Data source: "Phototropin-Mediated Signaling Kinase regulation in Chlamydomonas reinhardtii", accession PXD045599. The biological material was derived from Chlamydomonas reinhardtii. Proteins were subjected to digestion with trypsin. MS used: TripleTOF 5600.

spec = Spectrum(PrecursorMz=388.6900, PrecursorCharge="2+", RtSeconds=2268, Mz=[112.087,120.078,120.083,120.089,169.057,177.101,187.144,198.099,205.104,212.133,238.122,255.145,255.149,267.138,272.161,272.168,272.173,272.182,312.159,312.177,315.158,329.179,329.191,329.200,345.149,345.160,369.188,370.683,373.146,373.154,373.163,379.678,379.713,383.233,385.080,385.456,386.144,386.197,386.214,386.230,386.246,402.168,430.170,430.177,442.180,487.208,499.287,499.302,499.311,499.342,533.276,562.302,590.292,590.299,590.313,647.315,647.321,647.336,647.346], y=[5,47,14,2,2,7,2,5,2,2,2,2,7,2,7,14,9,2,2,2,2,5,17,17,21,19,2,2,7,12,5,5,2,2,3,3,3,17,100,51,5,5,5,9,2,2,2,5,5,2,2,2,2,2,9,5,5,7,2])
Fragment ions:
- y(2) +PR, 272.173
- y(3) +G, 329.191
- y(4) +G, 386.214
- y(5) +F, 533.276
- y(5)++, 267.138
- y(6) +G, 590.299
- y(7) +G, 647.321
- y(2)-NH3, 255.145
- y(3)-NH3, 312.159
- y(4)-NH3, 369.188
- b(2)-H2O, 169.057
- b(4)-H2O, 373.154
- b(5)-H2O, 430.170
- parent-H2O++, 379.678
- imm. R-NH3, 112.087
- imm. F, 120.083
Candidates, best first:
  EGGFGGPR (prob. 0.99)
PTMs: none
Precursor mass error: +5.3 ppm
Matched intensity: 36%
Cleavages seen: 6 of 7
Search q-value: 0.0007
Protein match: Plectin/eS10 N-terminal domain-containing protein (CHLRE_09g411100v5, A8J4Q3)
Location: 118-125
Observed mass: 775.365 Da